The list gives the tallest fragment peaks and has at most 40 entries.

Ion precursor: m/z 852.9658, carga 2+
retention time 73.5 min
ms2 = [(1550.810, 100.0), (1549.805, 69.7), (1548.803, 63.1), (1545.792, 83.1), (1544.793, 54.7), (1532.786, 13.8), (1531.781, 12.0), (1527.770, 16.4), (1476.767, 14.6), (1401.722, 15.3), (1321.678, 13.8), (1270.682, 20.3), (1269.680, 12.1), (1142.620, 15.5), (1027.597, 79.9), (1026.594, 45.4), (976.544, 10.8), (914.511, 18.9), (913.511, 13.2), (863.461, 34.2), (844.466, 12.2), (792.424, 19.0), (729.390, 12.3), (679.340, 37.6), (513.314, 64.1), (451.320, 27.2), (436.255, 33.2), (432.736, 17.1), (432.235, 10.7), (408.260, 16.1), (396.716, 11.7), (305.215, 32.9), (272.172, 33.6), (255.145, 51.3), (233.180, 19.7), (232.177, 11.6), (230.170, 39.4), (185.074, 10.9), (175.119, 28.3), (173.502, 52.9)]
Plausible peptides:
#1 [TMTpro]-MQDLALSEGALPR, 0.99
Mods: a TMTpro tag on the N-terminus
Chemical formula: C67[13C]7H126N18[15N]2O23S
Calculated mass: 1703.9201 Da
Error: -1.8 ppm
Intensity explained: 36%
Cleavages seen: 8 of 12
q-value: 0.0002
Species: Rattus norvegicus
Observed mass: 1703.917 Da
Order not fixed by the main ion series: Q2-D3, S7-E8, G9-L11
Identified fragments: 175.119: y1, 272.172: y2, 513.314: y5, 729.390: y7, 913.511: y9, 1026.594: y10, 1269.680: y12, 436.255: b1, 679.340: b3, 792.424: b4, 863.461: b5, 976.544: b6, 255.145: y2-NH3, 408.260: a1, 305.215: intact tag

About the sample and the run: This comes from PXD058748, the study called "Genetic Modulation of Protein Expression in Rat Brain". The sample analysed here came from Rattus norvegicus. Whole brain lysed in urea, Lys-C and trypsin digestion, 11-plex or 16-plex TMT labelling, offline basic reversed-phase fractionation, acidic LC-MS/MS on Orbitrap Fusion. Recorded for this sample: material: whole brain. Proteins were digested with trypsin. Instrument: Orbitrap Fusion, HCD.